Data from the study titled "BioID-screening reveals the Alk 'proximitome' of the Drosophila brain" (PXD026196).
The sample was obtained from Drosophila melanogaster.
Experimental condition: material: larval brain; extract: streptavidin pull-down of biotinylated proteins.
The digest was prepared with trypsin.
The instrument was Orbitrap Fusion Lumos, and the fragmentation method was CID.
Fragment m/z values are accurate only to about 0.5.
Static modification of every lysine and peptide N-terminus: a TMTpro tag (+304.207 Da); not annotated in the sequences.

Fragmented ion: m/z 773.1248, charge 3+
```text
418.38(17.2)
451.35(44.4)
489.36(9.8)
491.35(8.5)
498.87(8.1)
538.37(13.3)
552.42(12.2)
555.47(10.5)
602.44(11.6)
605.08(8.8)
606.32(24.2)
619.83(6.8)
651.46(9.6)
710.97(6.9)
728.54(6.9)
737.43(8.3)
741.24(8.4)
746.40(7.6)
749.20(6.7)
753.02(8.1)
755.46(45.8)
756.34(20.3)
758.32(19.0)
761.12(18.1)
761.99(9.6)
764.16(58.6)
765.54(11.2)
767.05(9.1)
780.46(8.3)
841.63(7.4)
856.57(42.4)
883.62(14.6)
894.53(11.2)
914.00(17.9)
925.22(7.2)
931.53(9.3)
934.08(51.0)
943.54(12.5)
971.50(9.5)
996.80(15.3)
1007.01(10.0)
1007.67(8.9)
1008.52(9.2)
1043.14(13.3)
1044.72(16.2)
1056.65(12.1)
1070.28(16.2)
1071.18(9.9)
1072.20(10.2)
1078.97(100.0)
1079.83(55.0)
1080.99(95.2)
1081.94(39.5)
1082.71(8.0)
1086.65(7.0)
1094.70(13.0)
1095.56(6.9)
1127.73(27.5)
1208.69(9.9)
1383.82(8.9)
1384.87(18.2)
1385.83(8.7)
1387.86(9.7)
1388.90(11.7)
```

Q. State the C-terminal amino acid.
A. Lysine (K).

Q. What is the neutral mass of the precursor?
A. 2316.353 Da, found by subtracting 1.00728 from the m/z and multiplying the difference by 3.

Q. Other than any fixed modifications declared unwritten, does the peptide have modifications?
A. No modifications to list.

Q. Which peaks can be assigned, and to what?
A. y1 +K = 451.35, y2 +K = 883.62, y3 +L = 996.80, y3 2+ = 498.87, y4 2+ +I = 555.47, y5 2+ +E = 619.83, y10 2+ = 856.57, y11 2+ +D = 914.00, y12 2+ +D = 971.50, b2 +AD = 491.35, b3 +D = 606.32, b7 = 1008.52, b9 +AE = 1208.69, b9 2+ = 605.08, b12 2+ +ILK = 934.08, b5-H2O = 746.40, b12-H2O 2+ = 925.22

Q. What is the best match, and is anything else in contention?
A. ADDGTPFAEILKK [99%]